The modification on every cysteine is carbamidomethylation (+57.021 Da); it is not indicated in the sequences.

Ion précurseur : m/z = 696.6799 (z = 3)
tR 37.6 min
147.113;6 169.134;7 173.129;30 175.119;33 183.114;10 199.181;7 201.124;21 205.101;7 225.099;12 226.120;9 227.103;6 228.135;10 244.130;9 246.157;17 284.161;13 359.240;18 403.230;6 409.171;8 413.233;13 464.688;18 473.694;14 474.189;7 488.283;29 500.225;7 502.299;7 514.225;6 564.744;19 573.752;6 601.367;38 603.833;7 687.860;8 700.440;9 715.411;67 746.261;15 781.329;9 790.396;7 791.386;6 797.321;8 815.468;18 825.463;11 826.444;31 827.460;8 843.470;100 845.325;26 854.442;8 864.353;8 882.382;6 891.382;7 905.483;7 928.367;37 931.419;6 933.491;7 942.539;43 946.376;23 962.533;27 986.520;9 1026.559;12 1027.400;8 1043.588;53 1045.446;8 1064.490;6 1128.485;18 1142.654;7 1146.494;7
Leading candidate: MTGHM[Oxidation]GDVTVTVQNLEIAR [80%]; alternatively M[Oxidation]TGHMGDVTVTVQNLEIAR [15%]
The fragments leave the site open.
Precursor neutral mass: 2087.018 Da
Fragment assignments, taking the likeliest candidate: 173.129 = internal VT-CO | 175.119 = y1 | 183.114 = internal VT-H2O | 201.124 = internal VT | 205.101 = a2 | 228.135 = internal VQ | 246.157 = y2 | 359.240 = y3 | 413.233 = y7-H2O(2+) | 464.688 = b9-H2O(2+) | 473.694 = b9(2+) | 488.283 = y4 | 514.225 = b10-H2O(2+) | 564.744 = b11-H2O(2+) | 573.752 = b11(2+) | 601.367 = y5 | 715.411 = y6 | 746.261 = b7 | 781.329 = b8-CH4SO | 825.463 = y7-H2O | 826.444 = y7-NH3 | 843.470 = y7 | 845.325 = b8 | 882.382 = b9-CH4SO | 928.367 = b9-H2O | 942.539 = y8 | 946.376 = b9 | 1026.559 = y9-NH3 | 1043.588 = y9 | 1045.446 = b10 | 1128.485 = b11-H2O | 1142.654 = y10 | 1146.494 = b11

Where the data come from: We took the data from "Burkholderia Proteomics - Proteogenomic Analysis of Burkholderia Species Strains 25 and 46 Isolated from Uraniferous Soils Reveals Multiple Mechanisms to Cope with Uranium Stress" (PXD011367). Source species: Burkholderia sp. H5.7(2011). Experimental condition: strain: SRS-46; genome: SAMN08567954; material: cells; treatment: uranyl nitrate; dose: 1000 µM uranium; time: 1 day; medium: 4 M medium with 0.04% yeast extract. The protein sample was treated with trypsin for digestion. Instrument used: Q Exactive.